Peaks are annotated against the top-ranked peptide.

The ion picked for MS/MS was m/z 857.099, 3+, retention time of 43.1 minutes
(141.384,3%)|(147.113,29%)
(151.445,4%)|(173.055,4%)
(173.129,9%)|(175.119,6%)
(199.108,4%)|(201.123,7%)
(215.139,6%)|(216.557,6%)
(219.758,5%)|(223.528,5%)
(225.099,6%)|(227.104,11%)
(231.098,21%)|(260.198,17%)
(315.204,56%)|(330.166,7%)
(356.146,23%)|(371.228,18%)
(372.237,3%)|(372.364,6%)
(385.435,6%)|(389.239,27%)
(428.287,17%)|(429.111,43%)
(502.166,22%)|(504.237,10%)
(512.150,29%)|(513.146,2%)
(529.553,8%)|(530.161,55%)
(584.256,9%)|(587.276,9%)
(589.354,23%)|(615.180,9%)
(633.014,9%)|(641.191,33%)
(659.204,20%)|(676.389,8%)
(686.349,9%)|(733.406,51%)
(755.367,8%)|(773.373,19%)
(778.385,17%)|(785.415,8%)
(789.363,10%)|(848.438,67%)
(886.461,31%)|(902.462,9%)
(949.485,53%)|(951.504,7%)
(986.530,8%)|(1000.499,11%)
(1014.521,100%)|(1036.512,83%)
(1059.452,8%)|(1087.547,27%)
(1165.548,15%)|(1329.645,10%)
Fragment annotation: {"y1 +K": 147.113, "y3 +PA": 315.204, "y4 +L": 428.287, "y10": 1087.547, "y12 +EL": 1329.645, "y14 2+ +PE": 778.385, "b5": 587.276, "b6 +V": 686.349, "b7 +S": 773.373, "b8 +L": 886.461, "b9 +Q": 1014.521, "y2-NH3": 201.123, "b7-H2O": 755.367, "a9": 986.530, "internal PEE": 356.146, "internal PEELD": 584.256}
Candidates, best first:
* TDRVDVSLQPEELDAMENVLPAK [probable, 90%]
Formula: C109H181N29O40S
Explained intensity: 33%
Neutral mass: 2568.275 Da
Residues whose order the peaks leave open: T1-D5, P10-E11, E12-L13, D14-V19, P21-A22

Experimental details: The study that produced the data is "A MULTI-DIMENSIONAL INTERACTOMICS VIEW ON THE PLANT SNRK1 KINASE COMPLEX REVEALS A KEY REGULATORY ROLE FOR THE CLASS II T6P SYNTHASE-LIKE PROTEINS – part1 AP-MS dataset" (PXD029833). The sample analysed here came from Arabidopsis thaliana. The protease used was trypsin.